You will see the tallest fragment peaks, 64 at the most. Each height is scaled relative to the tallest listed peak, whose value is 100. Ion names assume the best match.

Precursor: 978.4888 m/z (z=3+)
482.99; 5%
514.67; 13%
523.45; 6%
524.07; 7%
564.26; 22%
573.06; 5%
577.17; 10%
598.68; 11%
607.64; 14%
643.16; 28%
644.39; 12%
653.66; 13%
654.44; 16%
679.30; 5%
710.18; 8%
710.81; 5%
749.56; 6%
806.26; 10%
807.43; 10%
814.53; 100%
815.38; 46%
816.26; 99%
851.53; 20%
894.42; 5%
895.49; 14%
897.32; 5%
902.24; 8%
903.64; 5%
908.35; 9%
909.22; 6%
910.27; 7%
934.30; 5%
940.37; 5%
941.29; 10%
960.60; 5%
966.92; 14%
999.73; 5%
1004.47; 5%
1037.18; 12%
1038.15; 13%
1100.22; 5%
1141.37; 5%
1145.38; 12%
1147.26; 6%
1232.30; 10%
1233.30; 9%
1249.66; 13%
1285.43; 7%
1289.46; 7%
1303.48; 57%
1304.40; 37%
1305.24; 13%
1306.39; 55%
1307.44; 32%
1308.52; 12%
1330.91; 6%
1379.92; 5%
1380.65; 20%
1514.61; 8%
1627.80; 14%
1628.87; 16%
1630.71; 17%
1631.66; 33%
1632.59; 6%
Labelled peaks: 679.30 (y5) | 908.35 (y7) | 1037.18 (y8) | 1306.39 (y11) | 653.66 (y11++) | 710.18 (y12++) | 1630.71 (y14) | 816.26 (y14++) | 851.53 (y15++) | 577.17 (b3) | 902.24 (b6) | 1145.38 (b9) | 1232.30 (b10) | 1303.48 (b11) | 1514.61 (b13) | 1627.80 (b14) | 814.53 (b14++) | 1380.65 (b24++) | 1289.46 (y11-NH3) | 941.29 (b7-H2O) | 1285.43 (b11-H2O) | 1004.47 (b18-H2O++) | 909.22 (y7 iso1) | 1233.30 (b10 iso1) | 1304.40 (b11 iso1) | 1307.44 (y11 iso1) | 1628.87 (b14 iso1)
Top hit: (tmt)-YPSPPMGSVSAPNLPTAEDNLEYVR
Probability correct: 90%
Formula: C127[13C]4H202N31[15N]O42S
Error: -1.2 ppm
Bond coverage: 11 of 24
Taxon: Homo sapiens
Order not fixed by the main ion series: Y1-S3, P4-M6, G7-V9, P12-N13, P15-A17, D19-N20, L21-V24

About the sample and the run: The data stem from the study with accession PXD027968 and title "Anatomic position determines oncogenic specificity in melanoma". The sample derives from Homo sapiens. For digestion, trypsin was used. Acquired on Orbitrap Fusion Lumos with CID. Expect fragment mass errors of up to 0.5 m/z.